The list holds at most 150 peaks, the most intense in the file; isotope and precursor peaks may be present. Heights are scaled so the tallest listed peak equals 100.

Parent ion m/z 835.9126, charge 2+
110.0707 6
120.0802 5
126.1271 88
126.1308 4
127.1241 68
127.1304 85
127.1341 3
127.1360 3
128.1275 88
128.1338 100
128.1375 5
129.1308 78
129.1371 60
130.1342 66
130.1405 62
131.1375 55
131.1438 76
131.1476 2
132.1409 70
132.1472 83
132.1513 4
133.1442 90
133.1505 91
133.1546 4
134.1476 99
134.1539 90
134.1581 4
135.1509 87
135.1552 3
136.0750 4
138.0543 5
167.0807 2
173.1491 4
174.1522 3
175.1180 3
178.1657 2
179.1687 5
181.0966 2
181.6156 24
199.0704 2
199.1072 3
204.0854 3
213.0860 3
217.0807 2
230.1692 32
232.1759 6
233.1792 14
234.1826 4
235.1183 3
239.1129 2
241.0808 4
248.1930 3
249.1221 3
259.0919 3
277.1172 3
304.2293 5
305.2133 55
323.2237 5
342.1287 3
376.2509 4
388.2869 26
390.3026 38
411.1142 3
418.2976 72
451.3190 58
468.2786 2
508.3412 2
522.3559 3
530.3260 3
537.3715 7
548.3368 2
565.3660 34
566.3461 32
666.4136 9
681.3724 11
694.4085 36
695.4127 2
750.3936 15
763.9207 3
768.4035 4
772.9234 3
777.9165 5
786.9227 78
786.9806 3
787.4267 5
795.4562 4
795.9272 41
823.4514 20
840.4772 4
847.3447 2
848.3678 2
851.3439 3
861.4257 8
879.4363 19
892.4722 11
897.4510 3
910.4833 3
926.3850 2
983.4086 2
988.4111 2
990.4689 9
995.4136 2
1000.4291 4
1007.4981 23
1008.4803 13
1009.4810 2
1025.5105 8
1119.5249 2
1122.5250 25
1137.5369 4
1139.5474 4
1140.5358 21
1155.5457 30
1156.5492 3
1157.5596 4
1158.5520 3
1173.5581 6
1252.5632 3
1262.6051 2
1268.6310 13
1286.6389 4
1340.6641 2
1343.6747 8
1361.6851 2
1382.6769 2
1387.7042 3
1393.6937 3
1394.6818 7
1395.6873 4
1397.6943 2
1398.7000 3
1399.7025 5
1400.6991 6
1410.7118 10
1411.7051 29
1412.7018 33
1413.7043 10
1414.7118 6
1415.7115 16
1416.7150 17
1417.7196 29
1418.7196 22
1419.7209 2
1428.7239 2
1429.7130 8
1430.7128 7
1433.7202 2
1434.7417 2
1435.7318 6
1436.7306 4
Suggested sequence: (tmtpro)-LFEES(ph)DDK(tmtpro) (very high, 99%)
Modified residues: a TMTpro tag on the N-terminus, phosphorylation on S5 and a TMTpro tag on K8
Elemental formula: C58[13C]14H114N11[15N]4O27P
Share of listed intensity explained: 77%
Backbone bonds with an ion: 7 of 7
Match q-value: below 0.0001
Source protein: 17S U2 SnRNP complex component HTATSF1 (HTATSF1, O43719)
Position in protein: 672-679
Measured neutral mass: 1669.811 Da
Ions assigned: y1 451.32, y2 566.35, y3 681.37, y4 848.37, b1 418.30, b2 565.37, b3 694.41, b4 823.45, y2-H2O 548.34, y4-H3PO4 750.39, y5-H3PO4 879.44, y6-H3PO4 1008.48, y7-H3PO4 1155.55, b5-H3PO4 892.47, b6-H3PO4 1007.50, b7-H3PO4 1122.53, a1 390.30, a2 537.37, a3 666.41, a4 795.46, precursor-H3PO4(2+) 786.92, internal EE-H2O 241.08, internal FE-CO 249.12, internal EE 259.09, internal FE 277.12, Imm-F 120.08, whole tag 305.21, tag reporter 126.13, tag reporter 126.13, tag reporter 127.12, tag reporter 127.13, tag reporter 127.13, tag reporter 127.14, tag reporter 128.13, tag reporter 128.13, tag reporter 128.14, tag reporter 129.13, tag reporter 129.14, tag reporter 130.13, tag reporter 130.14, tag reporter 131.14, tag reporter 131.14, tag reporter 131.15, tag reporter 132.14, tag reporter 132.15, tag reporter 132.15, tag reporter 133.14, tag reporter 133.15, tag reporter 133.15, tag reporter 134.15, tag reporter 134.15, tag reporter 134.16, tag reporter 135.15, tag reporter 135.16, b3 M+1 695.41, precursor-H3PO4(2+) M+1 787.43, y6-H3PO4 M+1 1009.48, y7-H3PO4 M+1 1156.55, y7-H3PO4 M+2 1157.56

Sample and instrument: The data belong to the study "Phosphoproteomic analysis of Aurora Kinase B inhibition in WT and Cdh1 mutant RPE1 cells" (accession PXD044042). The biological material was derived from Homo sapiens. Sample details: strain: RPE1; material: cells; tmt mix: wild type and Cdh1 mutant, barasertib and untreated. The protease here was trypsin. Note that the data were acquired on Orbitrap Eclipse with HCD fragmentation.